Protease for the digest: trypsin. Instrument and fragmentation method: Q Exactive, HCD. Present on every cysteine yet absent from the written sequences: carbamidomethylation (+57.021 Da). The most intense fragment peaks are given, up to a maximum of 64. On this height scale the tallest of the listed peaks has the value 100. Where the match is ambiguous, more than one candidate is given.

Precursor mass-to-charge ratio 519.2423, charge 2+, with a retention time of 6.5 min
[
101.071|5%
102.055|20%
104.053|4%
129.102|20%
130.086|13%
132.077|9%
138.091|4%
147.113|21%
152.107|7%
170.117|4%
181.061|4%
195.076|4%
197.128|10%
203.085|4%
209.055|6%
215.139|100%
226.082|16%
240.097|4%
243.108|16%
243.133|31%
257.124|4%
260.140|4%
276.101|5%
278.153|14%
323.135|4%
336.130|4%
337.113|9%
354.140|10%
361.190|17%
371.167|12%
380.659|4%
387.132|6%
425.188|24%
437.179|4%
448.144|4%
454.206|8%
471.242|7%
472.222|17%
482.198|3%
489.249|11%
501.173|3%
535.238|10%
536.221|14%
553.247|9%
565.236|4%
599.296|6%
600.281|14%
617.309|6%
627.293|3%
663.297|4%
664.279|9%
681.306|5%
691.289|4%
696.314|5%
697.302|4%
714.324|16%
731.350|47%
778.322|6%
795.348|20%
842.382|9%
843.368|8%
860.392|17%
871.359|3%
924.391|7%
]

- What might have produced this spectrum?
  LENQQM[Oxidation]MK 0.95

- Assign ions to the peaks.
  101.071 [immonium Q] | 102.055 [immonium E] | 104.053 [immonium M] | 129.102 [y1-H2O] | 130.086 [y1-NH3] | 147.113 [y1] | 215.139 [a2] | 243.133 [b2] | 260.140 [y2-H2O] | 278.153 [y2] | 361.190 [y3-CH4SO] | 371.167 [int NQQ] | 425.188 [y3] | 489.249 [y4-CH4SO] | 535.238 [y4-H2O] | 536.221 [y4-NH3] | 553.247 [y4] | 617.309 [y5-CH4SO] | 664.279 [y5-NH3] | 681.306 [y5] | 731.350 [y6-CH4SO] | 778.322 [y6-NH3] | 795.348 [y6] | 860.392 [y7-CH4SO] | 924.391 [y7]

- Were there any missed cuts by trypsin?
  No, none.